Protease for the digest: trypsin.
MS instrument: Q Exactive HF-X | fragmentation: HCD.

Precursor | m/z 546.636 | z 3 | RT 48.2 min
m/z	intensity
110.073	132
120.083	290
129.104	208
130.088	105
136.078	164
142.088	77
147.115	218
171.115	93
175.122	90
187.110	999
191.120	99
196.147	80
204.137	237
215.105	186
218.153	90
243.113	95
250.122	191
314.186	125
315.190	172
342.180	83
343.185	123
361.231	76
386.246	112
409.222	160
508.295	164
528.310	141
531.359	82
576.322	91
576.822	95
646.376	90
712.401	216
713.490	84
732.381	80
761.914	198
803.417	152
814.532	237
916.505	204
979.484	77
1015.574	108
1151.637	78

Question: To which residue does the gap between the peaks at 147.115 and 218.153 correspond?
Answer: The gap equals 71.038 and corresponds to alanine (A), which has a residue mass of 71.037.

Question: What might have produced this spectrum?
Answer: DVASLHVIAMTNPAAK (almost certain)

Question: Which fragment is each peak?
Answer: a2 187.110 | y1 147.115 | y14(2+) 712.401 | y1-H2O 129.104 | y9 916.505 | b2 215.105 | y10(2+) 508.295 | internal-ASLH 409.222 | y8 803.417 | imm H 110.073 | y4 386.246 | y10 1015.574 | y1-NH3 130.088 | y11(2+) 576.822 | internal-VA 171.115 | y2 218.153 | y7 732.381

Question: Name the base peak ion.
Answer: The peak at m/z 187.110 belongs to a2, i.e. the first 2 residues (DV), charge 1+, minus CO.

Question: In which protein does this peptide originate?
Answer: Nucleoside-diphosphate-sugar epimerase (C122C_1118, A0ABM9UZK0, Leuconostoc gasicomitatum), residues 229 to 244.